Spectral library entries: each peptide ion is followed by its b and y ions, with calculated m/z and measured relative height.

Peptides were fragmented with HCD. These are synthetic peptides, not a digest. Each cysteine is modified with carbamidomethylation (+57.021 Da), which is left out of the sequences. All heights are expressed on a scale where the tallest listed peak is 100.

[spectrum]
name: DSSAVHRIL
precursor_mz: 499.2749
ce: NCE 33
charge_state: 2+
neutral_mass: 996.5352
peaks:
132.102:2.0 "y1"
203.066:19.0 "b2"
245.186:2.0 "y2"
269.677:18.0 "y4^2+"
290.098:7.0 "b3"
319.211:13.0 "y5^2+"
354.729:12.0 "y6^2+"
361.135:13.0 "b4"
377.186:19.0 "b7^2+"
398.245:24.0 "y7^2+"
401.287:25.0 "y3"
433.728:6.0 "b8^2+"
441.761:15.0 "y8^2+"
460.204:3.0 "b5"
538.346:100.0 "y4"
597.263:4.0 "b6"
637.414:62.0 "y5"
708.452:39.0 "y6"
753.364:7.0 "b7"
795.484:36.0 "y7"
882.516:1.0 "y8"

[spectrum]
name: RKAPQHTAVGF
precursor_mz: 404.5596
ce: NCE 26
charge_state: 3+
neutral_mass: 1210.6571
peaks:
166.086:79.0 "y1"
223.108:67.0 "y2"
322.176:4.0 "y3"
359.709:7.0 "b6^2+"
410.233:18.0 "b7^2+"
445.751:97.0 "b8^2+"
495.286:90.0 "b9^2+"
523.796:100.0 "b10^2+"
581.352:2.0 "b5"
718.411:3.0 "b6"

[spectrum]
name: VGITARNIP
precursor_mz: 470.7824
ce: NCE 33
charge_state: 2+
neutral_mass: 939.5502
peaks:
157.097:7.0 "b2"
270.181:4.0 "b3"
336.195:2.0 "y6^2+"
371.229:3.0 "b4"
499.299:22.0 "y4"
570.336:41.0 "y5"
671.383:100.0 "y6"
784.468:10.0 "y7"
841.489:46.0 "y8"

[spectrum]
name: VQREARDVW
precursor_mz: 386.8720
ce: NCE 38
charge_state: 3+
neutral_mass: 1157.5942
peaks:
205.097:13.0 "y1"
228.134:3.0 "b2"
304.166:1.0 "y2"
323.669:2.0 "y5^2+"
370.712:17.0 "b6^2+"
384.235:4.0 "b3"
388.190:5.0 "y6^2+"
428.225:100.0 "b7^2+"
466.241:5.0 "y7^2+"
477.759:2.0 "b8^2+"
513.278:6.0 "b4"
530.270:21.0 "y8^2+"
575.294:2.0 "y4"
584.315:3.0 "b5"
646.331:6.0 "y5"
775.373:6.0 "y6"
855.443:2.0 "b7"

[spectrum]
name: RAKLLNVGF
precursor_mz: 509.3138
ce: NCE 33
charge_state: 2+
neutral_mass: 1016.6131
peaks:
166.086:63.6 "y1"
223.108:59.1 "y2"
291.708:6.8 "b5^2+"
322.176:15.9 "y3"
348.729:20.5 "b6^2+"
356.240:9.1 "b3"
398.264:54.5 "b7^2+"
426.774:27.3 "b8^2+"
436.219:2.3 "y4"
469.325:20.5 "b4"
582.409:50.0 "b5"
696.452:100.0 "b6"
795.520:22.7 "b7"
852.541:20.5 "b8"